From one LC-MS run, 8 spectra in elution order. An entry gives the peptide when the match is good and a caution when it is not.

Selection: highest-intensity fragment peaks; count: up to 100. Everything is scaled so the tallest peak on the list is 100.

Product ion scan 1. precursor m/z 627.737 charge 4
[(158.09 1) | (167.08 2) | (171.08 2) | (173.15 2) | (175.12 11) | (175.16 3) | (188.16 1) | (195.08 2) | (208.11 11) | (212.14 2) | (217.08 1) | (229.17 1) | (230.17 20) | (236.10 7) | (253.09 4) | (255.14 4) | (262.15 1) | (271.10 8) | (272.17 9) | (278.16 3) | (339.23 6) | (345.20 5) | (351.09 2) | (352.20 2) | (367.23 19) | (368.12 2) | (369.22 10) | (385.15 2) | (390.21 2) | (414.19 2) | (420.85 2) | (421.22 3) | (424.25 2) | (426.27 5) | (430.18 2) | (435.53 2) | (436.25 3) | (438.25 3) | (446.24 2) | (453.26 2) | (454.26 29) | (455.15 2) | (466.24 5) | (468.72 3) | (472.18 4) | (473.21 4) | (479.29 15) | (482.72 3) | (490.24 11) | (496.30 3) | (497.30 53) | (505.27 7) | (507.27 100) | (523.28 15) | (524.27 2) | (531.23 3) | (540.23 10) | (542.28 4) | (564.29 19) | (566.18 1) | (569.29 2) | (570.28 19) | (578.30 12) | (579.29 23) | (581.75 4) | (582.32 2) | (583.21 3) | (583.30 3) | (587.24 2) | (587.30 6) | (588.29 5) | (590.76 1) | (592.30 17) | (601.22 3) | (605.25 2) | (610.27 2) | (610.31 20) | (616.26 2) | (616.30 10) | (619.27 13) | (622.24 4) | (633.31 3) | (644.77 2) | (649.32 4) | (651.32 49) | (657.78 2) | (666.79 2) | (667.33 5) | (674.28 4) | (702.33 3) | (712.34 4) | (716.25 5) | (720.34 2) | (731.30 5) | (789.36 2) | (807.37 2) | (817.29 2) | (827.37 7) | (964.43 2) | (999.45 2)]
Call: [TMT6plex]-DTHEDHDTS[Phospho]TENTDESNHD
Confidence in the match: 0.35
Runners-up: [TMT6plex]-DTHEDHDTST[Phospho]ENTDESNHD, 0.25; [TMT6plex]-DTHEDHDT[Phospho]STENTDESNHD, 0.25
These differ only in where the modification sits.
Organism: Homo sapiens
Observed mass: 2506.919 Da
Annotated peaks (best match): 271.10: y2 +HD, 385.15: y3 +N, 472.18: y4 +S, 601.22: y5 +E, 716.25: y6 +D, 817.29: y7 +T, 345.20: b1 +[TMT6plex]-D, 446.24: b2 +T, 583.30: b3 +H, 712.34: b4 +E, 827.37: b5 +D, 414.19: b5^2, 964.43: b6 +H, 482.72: b6^2, 540.23: b7^2 +D, 590.76: b8^2 +T, 253.09: y2-18, 368.12: y3-17, 455.15: y4-17, 583.21: y5-18, 531.23: b7-18^2, 581.75: b8-18^2, 230.17: tag ion

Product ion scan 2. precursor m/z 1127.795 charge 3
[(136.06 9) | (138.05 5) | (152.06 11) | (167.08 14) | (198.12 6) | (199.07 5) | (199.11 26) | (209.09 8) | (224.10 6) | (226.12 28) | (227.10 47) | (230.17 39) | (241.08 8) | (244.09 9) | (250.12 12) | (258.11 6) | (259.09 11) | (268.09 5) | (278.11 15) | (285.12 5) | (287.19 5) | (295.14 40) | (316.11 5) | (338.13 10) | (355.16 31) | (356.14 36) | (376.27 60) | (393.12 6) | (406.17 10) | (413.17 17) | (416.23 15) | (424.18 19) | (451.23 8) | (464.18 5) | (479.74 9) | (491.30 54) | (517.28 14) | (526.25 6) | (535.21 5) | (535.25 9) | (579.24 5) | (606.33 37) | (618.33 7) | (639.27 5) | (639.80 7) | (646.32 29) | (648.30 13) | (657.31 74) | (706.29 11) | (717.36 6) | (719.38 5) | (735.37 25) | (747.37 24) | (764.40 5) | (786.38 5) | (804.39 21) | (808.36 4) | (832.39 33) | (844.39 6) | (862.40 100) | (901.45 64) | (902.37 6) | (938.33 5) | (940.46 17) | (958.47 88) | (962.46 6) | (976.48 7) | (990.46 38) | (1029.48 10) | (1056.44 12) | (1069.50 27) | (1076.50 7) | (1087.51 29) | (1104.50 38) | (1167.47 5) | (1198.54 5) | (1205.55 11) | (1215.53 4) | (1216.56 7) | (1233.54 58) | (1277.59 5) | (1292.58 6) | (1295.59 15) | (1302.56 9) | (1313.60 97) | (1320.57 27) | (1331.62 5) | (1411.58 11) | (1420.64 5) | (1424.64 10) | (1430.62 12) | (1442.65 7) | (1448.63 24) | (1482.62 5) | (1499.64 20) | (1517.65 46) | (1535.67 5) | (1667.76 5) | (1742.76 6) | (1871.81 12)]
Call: [TMT6plex]-GETETDQNESQS[Phospho]PQEPEEGPS[Phospho]EDDK[TMT6plex] with an M+1 precursor
Confidence in the match: 0.99
PTMs: a TMT 6/10/11-plex tag on the N-terminus, phosphorylation on S12, phosphorylation on S21 and a TMT 6/10/11-plex tag on K25
Molecular formula: C124[13C]8H206N32[15N]2O65P2
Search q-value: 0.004
Organism: Homo sapiens
Observed mass: 3380.363 Da (M+1 peak)
Annotated peaks: 376.27: y1 +K[TMT6plex], 491.30: y2 +D, 606.33: y3 +D, 735.37: y4 +E, 902.37: y5 +S[Phospho], 1056.44: y7 +GP, 1411.58: y10 +PEE, 706.29: y10^2, 287.19: b1 +[TMT6plex]-G, 416.23: b2 +E, 517.28: b3 +T, 646.32: b4 +E, 747.37: b5 +T, 862.40: b6 +D, 990.46: b7 +Q, 1104.50: b8 +N, 1233.54: b9 +E, 1320.57: b10 +S, 1448.63: b11 +Q, 717.36: y4-18, 804.39: y5-98, 901.45: y6-98, 451.23: y6-98^2, 958.47: y7-98, 479.74: y7-98^2, 1087.51: y8-98, 1167.47: y8-18, 1216.56: y9-98, 1313.60: y10-98, 657.31: y10-98^2, 1442.65: y11-98, 1667.76: y13-98, 844.39: b6-18, 1215.53: b9-18, 1302.56: b10-18, 1430.62: b11-18, 1517.65: b12-98, 1742.76: b14-98, 1871.81: b15-98, 618.33: a4, 719.38: a5, 962.46: a7, 1076.50: a8, 1205.55: a9, 1292.58: a10, 1420.64: a11, 198.12: internal PQ-28, 199.11: internal EP-28, 209.09: internal EP-18, 226.12: internal PQ, 227.10: internal EP, 241.08: internal EE-18, 244.09: internal DQ, 258.11: internal QE, 259.09: internal EE, 316.11: internal EEG, 338.13: internal EPE-18, 355.16: internal PQE, 356.14: internal EPE, 393.12: internal QS[Phospho]P, 413.17: internal PEEG, 230.17: tag ion

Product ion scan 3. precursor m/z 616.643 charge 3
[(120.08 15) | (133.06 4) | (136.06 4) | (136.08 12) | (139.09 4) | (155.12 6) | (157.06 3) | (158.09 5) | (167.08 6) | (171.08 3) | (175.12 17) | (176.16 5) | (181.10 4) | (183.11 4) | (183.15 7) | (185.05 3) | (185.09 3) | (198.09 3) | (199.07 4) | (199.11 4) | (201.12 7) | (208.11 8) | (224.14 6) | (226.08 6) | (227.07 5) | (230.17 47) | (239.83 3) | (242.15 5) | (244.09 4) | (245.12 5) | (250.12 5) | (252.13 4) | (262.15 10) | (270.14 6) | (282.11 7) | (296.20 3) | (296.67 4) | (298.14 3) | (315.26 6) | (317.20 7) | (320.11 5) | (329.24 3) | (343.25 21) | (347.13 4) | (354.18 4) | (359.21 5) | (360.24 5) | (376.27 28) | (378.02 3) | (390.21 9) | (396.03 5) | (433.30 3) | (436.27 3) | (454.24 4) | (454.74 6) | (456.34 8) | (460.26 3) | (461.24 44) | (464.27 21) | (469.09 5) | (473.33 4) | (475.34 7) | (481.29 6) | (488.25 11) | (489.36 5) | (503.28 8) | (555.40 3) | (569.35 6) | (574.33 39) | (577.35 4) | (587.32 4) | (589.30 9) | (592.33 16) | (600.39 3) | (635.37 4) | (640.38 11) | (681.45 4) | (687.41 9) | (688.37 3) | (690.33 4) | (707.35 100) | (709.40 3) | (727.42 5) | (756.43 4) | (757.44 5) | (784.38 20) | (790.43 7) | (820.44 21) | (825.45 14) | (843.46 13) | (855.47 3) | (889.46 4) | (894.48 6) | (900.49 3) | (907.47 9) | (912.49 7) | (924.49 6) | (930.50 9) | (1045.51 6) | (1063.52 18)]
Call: [TMT6plex]-SFQDLSSS[Phospho]ILAQSR
Confidence in the match: 0.90
Runners-up: [TMT6plex]-SFQDLSS[Phospho]SILAQSR, 0.10
These differ only in where the modification sits.
PTMs: a TMT 6/10/11-plex tag on the N-terminus and phosphorylation on S8
Molecular formula: C73[13C]4H128N20[15N]O29P
Organism: Homo sapiens
Observed mass: 1846.907 Da
Annotated peaks (best match): 175.12: y1 +R, 262.15: y2 +S, 390.21: y3 +Q, 461.24: y4 +A, 574.33: y5 +L, 687.41: y6 +I, 317.20: b1 +[TMT6plex]-S, 464.27: b2 +F, 592.33: b3 +Q, 707.35: b4 +D, 820.44: b5 +L, 907.47: b6 +S, 158.09: y1-17, 245.12: y2-17, 756.43: y7-98, 843.46: y8-98, 930.50: y9-98, 690.33: b4-17, 889.46: b6-18, 1063.52: b8-98, 436.27: a2, 183.11: internal LS-18, 201.12: internal LS, 244.09: internal QD, 120.08: immonium F, 230.17: tag ion

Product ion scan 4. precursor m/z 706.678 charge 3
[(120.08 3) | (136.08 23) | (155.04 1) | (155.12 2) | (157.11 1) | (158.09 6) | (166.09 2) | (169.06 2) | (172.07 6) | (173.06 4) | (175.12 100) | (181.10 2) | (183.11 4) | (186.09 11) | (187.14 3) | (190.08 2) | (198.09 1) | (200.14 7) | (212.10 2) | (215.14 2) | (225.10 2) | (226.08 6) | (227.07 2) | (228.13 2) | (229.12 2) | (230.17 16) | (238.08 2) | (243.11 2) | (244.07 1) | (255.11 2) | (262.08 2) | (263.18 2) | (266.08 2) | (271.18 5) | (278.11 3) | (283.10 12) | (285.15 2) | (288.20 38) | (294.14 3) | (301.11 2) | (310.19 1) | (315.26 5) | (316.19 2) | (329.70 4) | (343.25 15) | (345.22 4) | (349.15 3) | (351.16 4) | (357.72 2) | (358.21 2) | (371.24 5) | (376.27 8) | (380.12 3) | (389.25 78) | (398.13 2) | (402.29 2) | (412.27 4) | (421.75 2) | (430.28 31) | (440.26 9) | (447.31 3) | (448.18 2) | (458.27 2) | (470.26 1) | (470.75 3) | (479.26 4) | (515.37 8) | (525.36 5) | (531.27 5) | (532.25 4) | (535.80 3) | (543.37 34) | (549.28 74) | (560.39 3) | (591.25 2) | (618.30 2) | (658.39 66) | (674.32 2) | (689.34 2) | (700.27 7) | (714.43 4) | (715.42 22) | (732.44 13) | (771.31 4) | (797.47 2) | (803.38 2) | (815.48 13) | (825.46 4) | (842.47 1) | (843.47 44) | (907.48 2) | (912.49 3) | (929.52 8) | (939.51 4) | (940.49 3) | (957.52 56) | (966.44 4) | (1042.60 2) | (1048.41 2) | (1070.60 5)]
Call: [TMT6plex]-LSLDGQNIYNAC[Trioxidation]C[Carbamidomethyl]TLR
Confidence in the match: 0.90
PTMs: a TMT 6/10/11-plex tag on the N-terminus, trioxidation on C12 and carbamidomethylation on C13
Molecular formula: C84[13C]4H145N24[15N]O31S2
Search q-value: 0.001
Organism: Homo sapiens
Observed mass: 2117.012 Da
Annotated peaks: 175.12: y1 +R, 288.20: y2 +L, 389.25: y3 +T, 549.28: y4 +C[Carbamidomethyl], 700.27: y5 +C[Trioxidation], 771.31: y6 +A, 1048.41: y8 +YN, 343.25: b1 +[TMT6plex]-L, 430.28: b2 +S, 543.37: b3 +L, 658.39: b4 +D, 715.42: b5 +G, 843.47: b6 +Q, 957.52: b7 +N, 1070.60: b8 +I, 157.11: y1-18, 158.09: y1-17, 271.18: y2-17, 371.24: y3-18, 531.27: y4-18, 532.25: y4-17, 412.27: b2-18, 525.36: b3-18, 825.46: b6-18, 939.51: b7-18, 940.49: b7-17, 315.26: a1, 402.29: a2, 515.37: a3, 815.48: a6, 929.52: a7, 1042.60: a8, 173.06: internal DG, 186.09: internal GQ, 187.14: internal TL-28, 200.14: internal NI-28, 215.14: internal TL, 228.13: internal NI, 229.12: internal LD, 243.11: internal QN, 244.07: internal C[Carbamidomethyl]T-18, 262.08: internal C[Carbamidomethyl]T, 278.11: internal YN, 301.11: internal DGQ, 349.15: internal YNA, 136.08: immonium Y, 230.17: tag ion

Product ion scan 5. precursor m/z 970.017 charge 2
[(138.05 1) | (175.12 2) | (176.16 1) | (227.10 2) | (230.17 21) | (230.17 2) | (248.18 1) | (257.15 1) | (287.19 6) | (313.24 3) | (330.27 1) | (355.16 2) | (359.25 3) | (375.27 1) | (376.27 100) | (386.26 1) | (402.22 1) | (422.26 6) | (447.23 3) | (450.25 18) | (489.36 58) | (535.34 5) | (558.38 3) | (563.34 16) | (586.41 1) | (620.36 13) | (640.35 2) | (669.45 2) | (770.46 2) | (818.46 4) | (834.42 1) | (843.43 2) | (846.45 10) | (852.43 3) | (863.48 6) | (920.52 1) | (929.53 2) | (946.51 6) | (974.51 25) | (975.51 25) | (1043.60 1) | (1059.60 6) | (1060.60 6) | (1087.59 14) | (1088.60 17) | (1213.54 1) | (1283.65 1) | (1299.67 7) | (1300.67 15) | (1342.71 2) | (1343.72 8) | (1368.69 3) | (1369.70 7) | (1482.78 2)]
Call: [TMT6plex]-GYLGPEQLPDC[Trioxidation]LK[TMT6plex]
Confidence in the match: 0.90
PTMs: a TMT 6/10/11-plex tag on the N-terminus, trioxidation on C11 and a TMT 6/10/11-plex tag on K13
Molecular formula: C80[13C]8H141N17[15N]2O27S
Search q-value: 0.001
Organism: Homo sapiens
Observed mass: 1938.019 Da
Annotated peaks: 376.27: y1 +K[TMT6plex], 489.36: y2 +L, 640.35: y3 +C[Trioxidation], 852.43: y5 +PD, 287.19: b1 +[TMT6plex]-G, 450.25: b2 +Y, 563.34: b3 +L, 620.36: b4 +G, 846.45: b6 +PE, 974.51: b7 +Q, 1087.59: b8 +L, 1299.67: b10 +PD, 359.25: y1-17, 834.42: y5-18, 422.26: a2, 535.34: a3, 818.46: a6, 946.51: a7, 1059.60: a8, 227.10: internal PE, 355.16: internal PEQ, 230.17: tag ion, 975.51: b7 iso1, 1060.60: a8 iso1, 1088.60: b8 iso1

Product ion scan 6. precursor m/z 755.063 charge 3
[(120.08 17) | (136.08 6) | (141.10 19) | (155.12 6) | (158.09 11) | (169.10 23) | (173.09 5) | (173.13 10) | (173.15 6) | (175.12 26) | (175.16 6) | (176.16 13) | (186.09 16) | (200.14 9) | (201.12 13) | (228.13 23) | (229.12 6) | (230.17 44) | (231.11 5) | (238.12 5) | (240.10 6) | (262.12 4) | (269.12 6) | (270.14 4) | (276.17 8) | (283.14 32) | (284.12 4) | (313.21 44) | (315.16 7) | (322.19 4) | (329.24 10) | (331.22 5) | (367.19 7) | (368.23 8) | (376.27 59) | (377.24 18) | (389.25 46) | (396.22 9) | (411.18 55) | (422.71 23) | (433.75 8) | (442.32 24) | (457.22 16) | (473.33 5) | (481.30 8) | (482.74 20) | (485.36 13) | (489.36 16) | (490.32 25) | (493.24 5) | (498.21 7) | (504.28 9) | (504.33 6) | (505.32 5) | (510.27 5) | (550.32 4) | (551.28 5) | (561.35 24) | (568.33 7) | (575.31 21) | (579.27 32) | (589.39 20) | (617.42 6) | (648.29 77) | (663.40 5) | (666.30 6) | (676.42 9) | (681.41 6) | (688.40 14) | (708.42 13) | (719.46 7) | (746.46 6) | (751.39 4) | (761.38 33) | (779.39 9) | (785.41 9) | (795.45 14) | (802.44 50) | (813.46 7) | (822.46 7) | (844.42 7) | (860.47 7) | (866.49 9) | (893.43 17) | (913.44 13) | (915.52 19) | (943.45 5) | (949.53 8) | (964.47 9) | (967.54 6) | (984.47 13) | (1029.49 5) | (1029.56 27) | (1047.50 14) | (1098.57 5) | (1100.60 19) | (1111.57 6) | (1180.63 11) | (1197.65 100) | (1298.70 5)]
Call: [TMT6plex]-T[Phospho]PASINATPANINLADLTR with an M+1 precursor
Confidence in the match: 0.99
PTMs: a TMT 6/10/11-plex tag on the N-terminus and phosphorylation on T1
Molecular formula: C91[13C]4H162N26[15N]O34P
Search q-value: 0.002
Organism: Homo sapiens
Observed mass: 2262.167 Da (M+1 peak)
Annotated peaks: 175.12: y1 +R, 276.17: y2 +T, 389.25: y3 +L, 504.28: y4 +D, 575.31: y5 +A, 688.40: y6 +L, 802.44: y7 +N, 915.52: y8 +I, 1029.56: y9 +N, 1100.60: y10 +A, 1197.65: y11 +P, 1298.70: y12 +T, 411.18: b1 +[TMT6plex]-T[Phospho], 579.27: b3 +PA, 666.30: b4 +S, 779.39: b5 +I, 893.43: b6 +N, 964.47: b7 +A, 158.09: y1-17, 785.41: y7-17, 1180.63: y11-17, 481.30: b3-98, 568.33: b4-98, 648.29: b4-18, 681.41: b5-98, 761.38: b5-18, 795.45: b6-98, 866.49: b7-98, 967.54: b8-98, 1047.50: b8-18, 551.28: a3, 751.39: a5, 141.10: internal PA-28, 169.10: internal PA, 173.09: internal AT, 173.13: internal SI-28, 186.09: internal NA, 200.14: internal IN-28, 201.12: internal SI, 228.13: internal IN, 229.12: internal DL, 270.14: internal ATP, 283.14: internal PAN, 315.16: internal SIN, 396.22: internal PANI, 510.27: internal PANIN, 230.17: tag ion

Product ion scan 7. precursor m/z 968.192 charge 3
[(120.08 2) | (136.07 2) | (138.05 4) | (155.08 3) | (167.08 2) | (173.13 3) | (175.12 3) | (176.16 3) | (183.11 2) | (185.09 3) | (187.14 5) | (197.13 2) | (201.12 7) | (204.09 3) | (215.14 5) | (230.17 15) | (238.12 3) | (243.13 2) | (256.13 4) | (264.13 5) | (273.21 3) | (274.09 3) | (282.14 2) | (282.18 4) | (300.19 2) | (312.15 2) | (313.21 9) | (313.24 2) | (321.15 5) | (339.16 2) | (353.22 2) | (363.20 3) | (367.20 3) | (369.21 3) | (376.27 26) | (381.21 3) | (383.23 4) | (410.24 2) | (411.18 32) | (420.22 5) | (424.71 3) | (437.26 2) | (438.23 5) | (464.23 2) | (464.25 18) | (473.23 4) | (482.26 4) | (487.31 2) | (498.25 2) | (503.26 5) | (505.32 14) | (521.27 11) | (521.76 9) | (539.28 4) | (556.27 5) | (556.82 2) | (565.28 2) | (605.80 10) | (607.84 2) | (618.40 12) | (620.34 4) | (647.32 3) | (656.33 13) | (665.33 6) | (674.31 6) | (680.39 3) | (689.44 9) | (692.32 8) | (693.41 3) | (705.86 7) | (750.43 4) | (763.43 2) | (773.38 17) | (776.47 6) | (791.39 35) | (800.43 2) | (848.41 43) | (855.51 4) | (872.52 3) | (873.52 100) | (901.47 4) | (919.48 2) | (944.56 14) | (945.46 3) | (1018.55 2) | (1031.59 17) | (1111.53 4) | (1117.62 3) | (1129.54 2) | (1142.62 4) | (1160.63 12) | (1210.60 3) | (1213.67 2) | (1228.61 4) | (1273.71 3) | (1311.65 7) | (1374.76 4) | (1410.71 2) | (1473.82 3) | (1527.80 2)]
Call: [TMT6plex]-T[Phospho]PPSVGPPSVTVVTLESAPSALEK[TMT6plex] with an M+1 precursor
Confidence in the match: 0.99
PTMs: a TMT 6/10/11-plex tag on the N-terminus, phosphorylation on T1 and a TMT 6/10/11-plex tag on K24
Molecular formula: C121[13C]8H216N27[15N]2O43P
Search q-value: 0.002
Organism: Homo sapiens
Observed mass: 2901.554 Da (M+1 peak)
Annotated peaks: 376.27: y1 +K[TMT6plex], 505.32: y2 +E, 618.40: y3 +L, 689.44: y4 +A, 776.47: y5 +S, 873.52: y6 +P, 437.26: y6^2, 944.56: y7 +A, 1031.59: y8 +S, 1160.63: y9 +E, 1273.71: y10 +L, 1374.76: y11 +T, 1473.82: y12 +V, 411.18: b1 +[TMT6plex]-T[Phospho], 692.32: b4 +PPS, 791.39: b5 +V, 848.41: b6 +G, 945.46: b7 +P, 1129.54: b9 +PS, 1228.61: b10 +V, 1527.80: b13 +TVV, 487.31: y2-18, 855.51: y6-18, 1142.62: y9-18, 674.31: b4-18, 693.41: b5-98, 773.38: b5-18, 750.43: b6-98, 1111.53: b9-18, 1210.60: b10-18, 1311.65: b11-18, 1410.71: b12-18, 155.08: internal GP, 167.08: internal PS-18, 173.13: internal VT-28, 183.11: internal VT-18, 185.09: internal PS, 187.14: internal TL-28, 197.13: internal TL-18, 201.12: internal VT, 215.14: internal TL, 238.12: internal SAP-18, 243.13: internal LE, 256.13: internal SAP, 264.13: internal PPS-18, 282.14: internal PPS, 282.18: internal VTV-18, 300.19: internal VTV, 339.16: internal GPPS, 369.21: internal PSAL, 381.21: internal PPSV, 438.23: internal PPSVG, 482.26: internal PPSVT, 498.25: internal PSALE, 230.17: tag ion

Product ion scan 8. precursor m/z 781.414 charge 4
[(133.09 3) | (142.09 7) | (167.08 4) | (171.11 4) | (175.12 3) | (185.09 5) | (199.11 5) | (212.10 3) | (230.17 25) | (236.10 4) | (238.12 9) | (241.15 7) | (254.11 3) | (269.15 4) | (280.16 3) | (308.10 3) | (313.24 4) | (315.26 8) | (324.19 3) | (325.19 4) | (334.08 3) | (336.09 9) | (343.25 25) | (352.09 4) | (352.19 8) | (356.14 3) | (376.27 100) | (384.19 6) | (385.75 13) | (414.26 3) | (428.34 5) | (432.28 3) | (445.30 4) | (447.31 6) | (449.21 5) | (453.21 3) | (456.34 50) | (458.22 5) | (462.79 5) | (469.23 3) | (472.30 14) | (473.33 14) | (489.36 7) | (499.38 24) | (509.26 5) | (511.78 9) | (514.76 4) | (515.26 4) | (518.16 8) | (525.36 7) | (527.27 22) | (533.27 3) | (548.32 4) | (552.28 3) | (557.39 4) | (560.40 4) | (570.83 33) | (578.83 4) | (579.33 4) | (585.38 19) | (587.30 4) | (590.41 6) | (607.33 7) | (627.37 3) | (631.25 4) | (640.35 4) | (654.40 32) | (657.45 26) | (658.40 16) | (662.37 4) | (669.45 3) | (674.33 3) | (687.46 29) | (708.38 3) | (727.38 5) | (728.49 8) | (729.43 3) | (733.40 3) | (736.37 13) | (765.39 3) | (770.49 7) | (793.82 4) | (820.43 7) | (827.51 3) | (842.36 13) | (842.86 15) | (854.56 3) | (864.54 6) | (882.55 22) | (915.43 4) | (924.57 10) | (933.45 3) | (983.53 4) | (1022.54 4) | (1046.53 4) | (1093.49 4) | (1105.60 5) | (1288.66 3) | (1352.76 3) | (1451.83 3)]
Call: [TMT6plex]-IEIPVTPTGQSVPSS[Phospho]PSIPGT[Phospho]PTLK[TMT6plex] with an M+1 precursor
Confidence in the match: 0.65
Runners-up: [TMT6plex]-IEIPVTPTGQSVPSSPS[Phospho]IPGT[Phospho]PTLK[TMT6plex] with an M+1 precursor, 0.15; [TMT6plex]-IEIPVTPTGQSVPS[Phospho]SPSIPGT[Phospho]PTLK[TMT6plex] with an M+1 precursor, 0.15
These differ only in where the modification sits.
Organism: Homo sapiens
Observed mass: 3121.627 Da (M+1 peak)
Annotated peaks (best match): 376.27: y1 +K[TMT6plex], 489.36: y2 +L, 590.41: y3 +T, 687.46: y4 +P, 1022.54: y7 +PGT[Phospho], 511.78: y7^2, 343.25: b1 +[TMT6plex]-I, 472.30: b2 +E, 585.38: b3 +I, 882.55: b6 +PVT, 1352.76: b11, 1451.83: b12 +V, 669.45: y4-18, 770.49: y5-98, 385.75: y5-98^2, 827.51: y6-98, 414.26: y6-98^2, 924.57: y7-98, 462.79: y7-98^2, 864.54: b6-18, 315.26: a1, 557.39: a3, 854.56: a6, 334.08: internal PSS[Phospho]-18, 336.09: internal PGT[Phospho], 352.09: internal PSS[Phospho], 384.19: internal PTGQ, 230.17: tag ion

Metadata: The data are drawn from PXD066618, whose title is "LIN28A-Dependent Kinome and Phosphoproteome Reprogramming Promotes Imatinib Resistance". The sample material stems from Homo sapiens. The study compares the proteome and phosphoproteome of the K562 chronic myeloid leukemia cell line with an imatinib-resistant derivative (ImR), cultured with or without imatinib, to find mediators of tyrosine kinase inhibitor resistance. Further TMT plexes compare ImR cells with LIN28A shRNA knockdown against scrambled control, and K562 cells overexpressing LIN28A against empty vector. Each run is a high-pH fraction of one multiplexed TMT-11plex pool, so conditions are mixed within each run. Conditions of this sample: material: cells; medium: IMDM with GlutaMAX and 10% fetal bovine serum; extract: pSer/pThr phosphopeptides (Ti4+-IMAC). Protease used: trypsin. Tandem mass spectra were obtained on Q Exactive Plus by means of HCD fragmentation.